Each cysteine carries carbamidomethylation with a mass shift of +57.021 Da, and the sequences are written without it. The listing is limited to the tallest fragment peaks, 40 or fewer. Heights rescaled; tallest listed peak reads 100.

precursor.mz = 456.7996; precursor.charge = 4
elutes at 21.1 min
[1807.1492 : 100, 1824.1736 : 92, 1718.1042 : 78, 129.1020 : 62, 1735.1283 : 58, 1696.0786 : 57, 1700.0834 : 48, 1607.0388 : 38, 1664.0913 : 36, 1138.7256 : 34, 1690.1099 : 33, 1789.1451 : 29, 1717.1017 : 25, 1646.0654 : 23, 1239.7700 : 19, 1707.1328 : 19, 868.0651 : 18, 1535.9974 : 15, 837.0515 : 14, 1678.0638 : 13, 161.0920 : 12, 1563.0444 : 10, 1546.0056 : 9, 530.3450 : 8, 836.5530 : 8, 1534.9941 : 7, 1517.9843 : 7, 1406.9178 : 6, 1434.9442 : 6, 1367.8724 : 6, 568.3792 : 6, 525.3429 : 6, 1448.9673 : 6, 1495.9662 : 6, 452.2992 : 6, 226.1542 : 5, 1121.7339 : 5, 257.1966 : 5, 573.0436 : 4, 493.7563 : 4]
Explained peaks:
161.0920	y2
226.1542	PK internal
257.1966	KK internal
452.2992	precursor-18^4
568.3792	b5-17
868.0651	b16^2
1121.7339	b10-17
1138.7256	y11
1239.7700	y12
1367.8724	y13
1495.9662	y14
1546.0056	b14-17
1563.0444	b14
1664.0913	b15
1678.0638	y16-18
1696.0786	y16
1707.1328	a16
1718.1042	b16-17
1735.1283	b16
1824.1736	precursor
Candidate: KSIKKTPKKVKKPATAA (confidence 0.99)
Formula: C83H154N24O21
Precursor error: -1.5 ppm
Bond coverage: 8 of 16
Source protein: Histone H1.3 (H1-3, P16402)
Observed mass: 1823.169 Da
Order not fixed by the main ion series: S2-I3, P7-A14

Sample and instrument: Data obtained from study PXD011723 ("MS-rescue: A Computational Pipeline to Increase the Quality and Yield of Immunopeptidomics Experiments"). The sample comes from Homo sapiens. Recorded for this sample: strain: Jurkat; material: cells; health: T-cell acute lymphoblastic leukemia; treatment: lysis with Triton X-100; dose: 0.113% (w/v); detergent concentration: high relative to critical micelle concentration; extract: HLA class I immunoprecipitation (W6/32); fraction: pooled odd fractions. Digestion: none; peptides measured without protease treatment. Instrument: Orbitrap Fusion Lumos.